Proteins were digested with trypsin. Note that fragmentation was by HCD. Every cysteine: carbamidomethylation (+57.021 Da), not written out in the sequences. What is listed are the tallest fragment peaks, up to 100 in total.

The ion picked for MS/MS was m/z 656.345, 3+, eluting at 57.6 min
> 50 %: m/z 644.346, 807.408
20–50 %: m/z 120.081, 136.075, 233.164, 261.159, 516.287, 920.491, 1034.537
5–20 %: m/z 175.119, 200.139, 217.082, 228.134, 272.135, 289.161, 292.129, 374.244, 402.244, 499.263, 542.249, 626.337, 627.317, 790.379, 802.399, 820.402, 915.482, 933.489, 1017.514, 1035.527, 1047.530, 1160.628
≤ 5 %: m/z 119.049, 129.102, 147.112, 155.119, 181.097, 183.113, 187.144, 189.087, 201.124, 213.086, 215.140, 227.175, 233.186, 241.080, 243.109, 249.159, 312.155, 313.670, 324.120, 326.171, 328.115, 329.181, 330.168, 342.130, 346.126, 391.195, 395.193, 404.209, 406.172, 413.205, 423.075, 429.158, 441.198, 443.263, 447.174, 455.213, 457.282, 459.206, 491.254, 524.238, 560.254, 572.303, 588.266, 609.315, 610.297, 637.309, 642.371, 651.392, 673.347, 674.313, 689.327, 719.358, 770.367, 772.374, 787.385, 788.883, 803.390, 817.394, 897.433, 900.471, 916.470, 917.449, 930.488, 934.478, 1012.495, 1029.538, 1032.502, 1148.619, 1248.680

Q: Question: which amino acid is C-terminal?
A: Arginine (R).

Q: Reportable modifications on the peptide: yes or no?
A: No, none.

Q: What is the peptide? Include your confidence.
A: FLLSEETLNIYQNLNR (confidence 99%)

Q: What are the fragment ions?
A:
* 807.41 = y6
* 644.35 = y5
* 516.29 = y4
* 233.16 = a2
* 136.08 = imm Y
* 261.16 = b2
* 1034.54 = y8
* 120.08 = imm F
* 920.49 = y7
* 627.32 = y5-NH3
* 802.40 = b7-H2O
* 402.24 = y3
* 289.16 = y2
* 175.12 = y1
* 200.14 = internal LN-CO
* 820.40 = b7
* 228.13 = internal LN
* 1047.53 = b9
* 292.13 = internal YQ
* 499.26 = y4-NH3
* 1017.51 = y8-NH3
* 272.14 = y2-NH3
* 915.48 = b8-H2O
* 217.08 = internal SE
* 790.38 = y6-NH3
* 933.49 = b8
* 374.24 = b3
* 404.21 = y6(2+)
* 183.11 = internal LS-H2O
* 719.36 = b6
* 459.21 = internal LSEE
* 572.30 = b5-H2O
* 346.13 = internal SEE
* 406.17 = internal YQN
* 201.12 = internal LS
* 391.20 = internal NIY
* 329.18 = internal TLN
* 189.09 = internal SE-CO
* 243.11 = internal QN
* 328.12 = internal SEE-H2O
* 447.17 = internal SEET
* 187.14 = internal TL-CO
* 227.18 = internal LL
* 788.88 = y13-NH3(2+)
* 215.14 = internal TL
* 443.26 = b4-H2O